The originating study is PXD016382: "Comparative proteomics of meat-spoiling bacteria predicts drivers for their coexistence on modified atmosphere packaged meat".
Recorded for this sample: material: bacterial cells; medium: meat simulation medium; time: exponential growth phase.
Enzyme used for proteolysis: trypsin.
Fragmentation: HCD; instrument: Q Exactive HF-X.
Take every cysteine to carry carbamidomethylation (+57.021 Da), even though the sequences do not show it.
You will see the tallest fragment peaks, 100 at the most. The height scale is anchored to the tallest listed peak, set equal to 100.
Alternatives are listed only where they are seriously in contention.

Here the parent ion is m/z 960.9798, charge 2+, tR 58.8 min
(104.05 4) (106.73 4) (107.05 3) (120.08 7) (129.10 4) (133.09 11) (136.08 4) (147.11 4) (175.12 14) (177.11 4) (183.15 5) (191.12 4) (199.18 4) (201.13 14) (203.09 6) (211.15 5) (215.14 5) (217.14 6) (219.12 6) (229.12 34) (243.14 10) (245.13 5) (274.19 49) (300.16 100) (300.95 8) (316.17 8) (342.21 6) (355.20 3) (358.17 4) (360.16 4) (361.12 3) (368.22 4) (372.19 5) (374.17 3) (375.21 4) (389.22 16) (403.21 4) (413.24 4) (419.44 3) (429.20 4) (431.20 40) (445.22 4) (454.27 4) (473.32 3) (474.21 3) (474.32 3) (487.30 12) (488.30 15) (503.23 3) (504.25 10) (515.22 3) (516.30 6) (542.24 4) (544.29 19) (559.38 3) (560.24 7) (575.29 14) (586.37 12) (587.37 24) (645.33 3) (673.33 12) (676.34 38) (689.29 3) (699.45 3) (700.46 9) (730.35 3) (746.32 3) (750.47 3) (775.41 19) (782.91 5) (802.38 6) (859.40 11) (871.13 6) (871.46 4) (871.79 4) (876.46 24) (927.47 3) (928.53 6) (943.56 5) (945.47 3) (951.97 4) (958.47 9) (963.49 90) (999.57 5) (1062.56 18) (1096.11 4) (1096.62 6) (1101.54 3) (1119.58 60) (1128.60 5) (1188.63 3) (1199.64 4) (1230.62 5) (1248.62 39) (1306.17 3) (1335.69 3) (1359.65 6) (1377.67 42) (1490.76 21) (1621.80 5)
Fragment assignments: 175.12 -> y1, 274.19 -> y2, 389.22 -> y3, 504.25 -> y4, 575.29 -> y5, 676.34 -> y6, 775.41 -> y7, 876.46 -> y8, 963.49 -> y9, 1062.56 -> y10, 1119.58 -> y11, 1248.62 -> y12, 1377.67 -> y13, 1490.76 -> y14, 1621.80 -> y15, 229.12 -> b2, 300.16 -> b3, 431.20 -> b4, 544.29 -> b5, 673.33 -> b6, 802.38 -> b7, 859.40 -> b8, 958.47 -> b9, 945.47 -> y9-18, 1230.62 -> y12-18, 1359.65 -> y13-18, 201.13 -> a2, 403.21 -> a4, 516.30 -> a5, 645.33 -> a6, 951.97 -> p-18^2, 203.09 -> internal AM, 215.14 -> internal LE-28, 217.14 -> internal ML-28, 243.14 -> internal LE, 245.13 -> internal ML, 316.17 -> internal LAM, 372.19 -> internal LEE, 429.20 -> internal LEEG, 445.22 -> internal AMLE, 503.23 -> internal MLEE, 104.05 -> immonium M
Match: DLAMLEEGVSTVTADDVR
Confidence: 99%
Mods: none
Elemental formula: C79H133N21O32S
Theoretical neutral mass: 1919.9146 Da
Mass error: +15.8 ppm
Organism: Brochothrix thermosphacta
Residues the ladder does not order: D1-L2